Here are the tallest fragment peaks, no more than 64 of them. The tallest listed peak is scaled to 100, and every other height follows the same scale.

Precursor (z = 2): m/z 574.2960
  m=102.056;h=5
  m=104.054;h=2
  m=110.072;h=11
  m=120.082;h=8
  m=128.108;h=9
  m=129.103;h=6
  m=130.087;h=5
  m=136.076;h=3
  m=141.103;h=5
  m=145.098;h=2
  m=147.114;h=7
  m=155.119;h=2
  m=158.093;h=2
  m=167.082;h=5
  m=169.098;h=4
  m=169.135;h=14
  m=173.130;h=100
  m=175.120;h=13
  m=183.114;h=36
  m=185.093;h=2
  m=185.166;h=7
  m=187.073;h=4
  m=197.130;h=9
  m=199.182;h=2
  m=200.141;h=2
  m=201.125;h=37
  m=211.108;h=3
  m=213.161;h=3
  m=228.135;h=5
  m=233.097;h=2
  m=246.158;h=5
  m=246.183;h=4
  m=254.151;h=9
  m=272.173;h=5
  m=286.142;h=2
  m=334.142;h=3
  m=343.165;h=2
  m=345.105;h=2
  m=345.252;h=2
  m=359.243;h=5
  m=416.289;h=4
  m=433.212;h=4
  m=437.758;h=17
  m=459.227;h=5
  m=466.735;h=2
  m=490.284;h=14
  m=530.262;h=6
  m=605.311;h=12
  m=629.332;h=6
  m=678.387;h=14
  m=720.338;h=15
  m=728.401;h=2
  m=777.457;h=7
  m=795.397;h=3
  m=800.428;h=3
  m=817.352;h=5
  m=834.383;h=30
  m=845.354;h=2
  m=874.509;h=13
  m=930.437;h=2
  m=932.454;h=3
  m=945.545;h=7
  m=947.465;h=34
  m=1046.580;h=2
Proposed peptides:
1. SILNDDMLAR 99%
Monoisotopic mass: 1146.5703 Da; Precursor mass error: +6.2 ppm; Share of listed intensity explained: 57%; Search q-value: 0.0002; Protein: Mitochondrial import inner membrane translocase subunit TIM50 (TIM50, Q59W44); Taxon: Candida albicans
Peak labels: 173.130 = a2; 201.125 = b2; 183.114 = b2-H2O; 947.465 = y8; 834.383 = y7; 720.338 = y6; 490.284 = y4; 175.120 = y1; 605.311 = y5; 246.158 = y2; 359.243 = y3; 817.352 = y7-NH3; 228.135 = internal LN; 930.437 = y8-NH3; 343.165 = internal LND; 158.093 = y1-NH3; 345.105 = internal NDD; 200.141 = internal LN-CO; 104.054 = M immonium
Looks chimeric with: VTAPVFDAVVK (2+, m/z 573.34): 147.114 = y1; 246.183 = y2; 345.252 = y3; 416.289 = y4; 678.387 = y6; 777.457 = y7; 874.509 = y8; 945.545 = y9

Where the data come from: The sample derives from Candida albicans. Experimental condition: material: isolated mitochondria; extract: FASP trypsin digest. The peptides come from proteins digested with trypsin. Fragment spectra were generated by HCD and measured on LTQ Orbitrap Elite.